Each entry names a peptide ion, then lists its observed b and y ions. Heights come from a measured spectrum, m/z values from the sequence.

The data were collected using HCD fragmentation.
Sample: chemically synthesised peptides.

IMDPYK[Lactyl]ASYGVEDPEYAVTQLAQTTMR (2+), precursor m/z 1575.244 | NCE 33
[175.12, 34] [y_1]; [360.16, 14] [b_3]
[508.25, 22] [y_4]; [636.31, 35] [y_5]
[707.35, 36] [y_6]; [820.39, 12] [b_6]
[820.43, 10] [y_7]; [891.43, 27] [b_7]
[948.49, 20] [y_8]; [1049.54, 57] [y_9]
[1148.61, 24] [y_10]; [1219.65, 19] [y_11]
[1382.71, 16] [y_12]; [1608.81, 100] [y_14]
[1723.83, 15] [y_15]; [1852.87, 19] [y_16]

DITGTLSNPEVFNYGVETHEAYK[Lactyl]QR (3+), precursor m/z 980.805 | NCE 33
[175.12, 44] [y_1]; [229.12, 52] [b_2]
[303.18, 15] [y_2]; [330.17, 23] [b_3]
[488.24, 32] [b_5]; [502.25, 11] [y_7^2+]
[503.29, 21] [y_3]; [666.36, 28] [y_4]
[695.34, 20] [y_11^2+]; [737.39, 26] [y_5]
[776.87, 19] [y_12^2+]; [833.89, 16] [y_13^2+]
[866.44, 37] [y_6]; [907.43, 36] [y_14^2+]
[956.96, 17] [y_15^2+]; [1003.50, 27] [y_7]
[1070.01, 83] [y_17^2+]; [1104.54, 38] [y_8]
[1170.55, 14] [y_19^2+]; [1219.56, 14] [b_22^2+]
[1233.59, 77] [y_9]; [1332.65, 21] [y_10]
[1389.68, 100] [y_11]; [1552.74, 48] [y_12]
[1666.78, 28] [y_13]; [1813.85, 55] [y_14]

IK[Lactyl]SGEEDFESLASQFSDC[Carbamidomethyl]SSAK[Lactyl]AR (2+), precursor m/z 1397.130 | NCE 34
[175.12, 100] [y_1]; [246.16, 46] [y_2]
[314.21, 91] [b_2]; [401.24, 37] [b_3]
[446.27, 44] [y_3]; [517.31, 47] [y_4]
[604.34, 38] [y_5]; [691.37, 34] [y_6]
[831.37, 24] [b_7]

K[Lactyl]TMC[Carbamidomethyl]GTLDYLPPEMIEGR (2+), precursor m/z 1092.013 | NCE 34
[175.12, 12] [y_1]; [232.14, 9] [y_2]
[302.17, 7] [b_2]; [361.18, 5] [y_3]
[433.21, 7] [b_3]; [605.31, 8] [y_5]
[831.40, 8] [y_7]; [928.46, 100] [y_8]
[1041.54, 13] [y_9]; [1204.60, 17] [y_10]
[1319.63, 14] [y_11]; [1432.71, 8] [y_12]
[1533.76, 4] [y_13]; [1590.78, 4] [y_14]

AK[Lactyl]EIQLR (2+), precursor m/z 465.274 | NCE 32
[175.12, 32] [y_1]; [272.16, 38] [b_2]
[288.20, 9] [y_2]; [401.20, 11] [b_3]
[416.26, 16] [y_3]; [429.76, 18] [y_6^2+]
[514.29, 1] [b_4]; [529.35, 37] [y_4]
[642.35, 2] [b_5]; [658.39, 100] [y_5]
[755.43, 1] [b_6]; [858.50, 6] [y_6]

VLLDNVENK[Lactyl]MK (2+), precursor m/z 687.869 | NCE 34
[147.11, 67] [y_1]; [213.16, 100] [b_2]
[278.15, 11] [y_2]; [478.27, 26] [y_3]
[592.31, 36] [y_4]; [721.35, 58] [y_5]
[820.42, 16] [y_6]; [934.47, 43] [y_7]
[1049.49, 81] [y_8]; [1162.58, 69] [y_9]

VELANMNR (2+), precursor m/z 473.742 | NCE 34
[175.12, 28] [y_1]; [229.12, 51] [b_2]
[289.16, 6] [y_2]; [342.20, 3] [b_3]
[420.20, 7] [y_3]; [534.25, 32] [y_4]
[605.28, 58] [y_5]; [718.37, 100] [y_6]
[847.41, 34] [y_7]

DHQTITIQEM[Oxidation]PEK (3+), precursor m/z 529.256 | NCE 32
[147.11, 100] [y_1]; [187.11, 6] [y_3^2+]
[253.09, 24] [b_2]; [260.63, 4] [y_4^2+]
[276.16, 5] [y_2]; [298.15, 3] [b_5^2+]
[348.67, 17] [b_6^2+]; [373.21, 41] [y_3]
[381.15, 18] [b_3]; [389.18, 1] [y_6^2+]
[405.21, 4] [b_7^2+]; [445.72, 2] [y_7^2+]
[482.20, 31] [b_4]; [520.24, 65] [y_4]
[595.28, 15] [b_5]; [649.29, 22] [y_5]
[655.81, 1] [b_11^2+]; [667.34, 2] [y_11^2+]
[696.33, 50] [b_6]; [735.87, 2] [y_12^2+]
[777.34, 33] [y_6]; [809.42, 10] [b_7]
[890.43, 8] [y_7]; [937.47, 2] [b_8]
[991.48, 6] [y_8]; [1213.55, 1] [b_10]

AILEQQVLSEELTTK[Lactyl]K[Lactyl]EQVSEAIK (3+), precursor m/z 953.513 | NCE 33
[147.11, 100] [y_1]; [185.13, 42] [b_2]
[260.20, 44] [y_2]; [331.23, 28] [y_3]
[452.24, 24] [y_8^2+]; [460.28, 31] [y_4]
[547.31, 59] [y_5]; [646.38, 37] [y_6]
[782.44, 56] [b_7]; [903.48, 74] [y_8]
[1103.59, 81] [y_9]; [1303.71, 50] [y_10]
[1404.76, 30] [y_11]; [1505.81, 35] [y_12]

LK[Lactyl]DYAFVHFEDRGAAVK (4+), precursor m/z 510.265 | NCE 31
[147.11, 100] [y_1]; [246.18, 7] [y_2]
[301.19, 5] [y_6^2+]; [314.21, 31] [b_2]
[317.22, 10] [y_3]; [358.71, 6] [y_7^2+]
[377.20, 41] [y_10^3+]; [388.26, 12] [y_4]
[410.22, 18] [y_11^3+]; [429.23, 27] [b_3]
[455.24, 4] [b_7^2+]; [459.24, 22] [y_12^3+]
[482.92, 5] [y_13^3+]; [496.76, 40] [y_9^2+]
[565.29, 49] [y_10^2+]; [575.62, 9] [y_15^3+]
[592.30, 11] [b_4]; [601.38, 3] [y_6]
[614.83, 11] [y_11^2+]; [631.32, 3] [b_16^3+]
[642.32, 19] [y_16^3+]; [688.36, 50] [y_12^2+]
[716.40, 1] [y_7]; [723.88, 28] [y_13^2+]
[805.41, 20] [y_14^2+]; [861.42, 2] [b_14^2+]
[862.92, 11] [y_15^2+]; [896.94, 7] [b_15^2+]
[992.52, 21] [y_9]

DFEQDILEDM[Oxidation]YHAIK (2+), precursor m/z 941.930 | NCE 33
[147.11, 42] [y_1]; [260.20, 16] [y_2]
[263.10, 100] [b_2]; [331.23, 28] [y_3]
[392.15, 41] [b_3]; [468.29, 51] [y_4]
[520.20, 27] [b_4]; [631.36, 17] [y_5]
[635.23, 49] [b_5]; [748.31, 12] [b_6]
[778.39, 24] [y_6]; [893.42, 24] [y_7]
[990.44, 8] [b_8]; [1022.46, 44] [y_8]
[1135.55, 58] [y_9]; [1248.63, 15] [y_10]
[1363.66, 21] [y_11]; [1491.71, 10] [y_12]

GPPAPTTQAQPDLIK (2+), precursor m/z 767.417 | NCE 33
[147.11, 13] [y_1]; [155.08, 52] [b_2]
[252.13, 63] [b_3]; [260.20, 8] [y_2]
[323.17, 31] [b_4]; [373.28, 5] [y_3]
[521.27, 2] [b_6]; [585.36, 43] [y_5]
[606.34, 12] [y_11^2+]; [713.42, 5] [y_6]
[738.91, 9] [y_14^2+]; [750.38, 5] [b_8]
[784.46, 10] [y_7]; [912.51, 3] [y_8]
[949.47, 6] [b_10]; [1013.56, 12] [y_9]
[1114.61, 9] [y_10]; [1161.55, 2] [b_12]
[1211.66, 100] [y_11]; [1282.70, 18] [y_12]
[1379.75, 51] [y_13]

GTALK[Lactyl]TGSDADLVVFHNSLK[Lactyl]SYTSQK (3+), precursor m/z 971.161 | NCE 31
[138.09, 1] [y_2^2+]; [147.11, 24] [y_1]
[159.08, 27] [b_2]; [230.11, 100] [b_3]
[272.16, 7] [b_5^2+]; [275.17, 17] [y_2]
[343.20, 41] [b_4]; [362.20, 33] [y_3]
[452.22, 4] [b_9^2+]; [463.25, 43] [y_4]
[543.31, 36] [b_5]; [545.26, 4] [b_11^2+]
[626.31, 37] [y_5]; [644.36, 14] [b_6]
[651.33, 1] [b_13^2+]; [682.84, 10] [y_11^2+]
[713.35, 21] [y_6]; [756.38, 8] [y_12^2+]
[788.41, 1] [b_8]; [805.91, 15] [y_13^2+]
[842.93, 3] [b_16^2+]; [855.45, 14] [y_14^2+]
[899.95, 3] [b_17^2+]; [903.44, 5] [b_9]
[911.99, 12] [y_15^2+]; [913.46, 24] [y_7]
[943.47, 1] [b_18^2+]; [969.50, 4] [y_16^2+]
[1005.02, 10] [y_17^2+]; [1026.55, 15] [y_8]
[1062.53, 11] [y_18^2+]; [1106.05, 6] [y_19^2+]
[1113.58, 11] [y_9]; [1134.56, 50] [y_20^2+]
[1185.08, 94] [y_21^2+]; [1202.59, 5] [b_12]
[1227.62, 31] [y_10]; [1285.14, 48] [y_22^2+]
[1301.66, 3] [b_13]; [1341.68, 6] [y_23^2+]
[1364.68, 39] [y_11]; [1377.20, 1] [y_24^2+]
[1511.75, 35] [y_12]; [1547.80, 1] [b_15]
[1610.82, 20] [y_13]; [1709.89, 10] [y_14]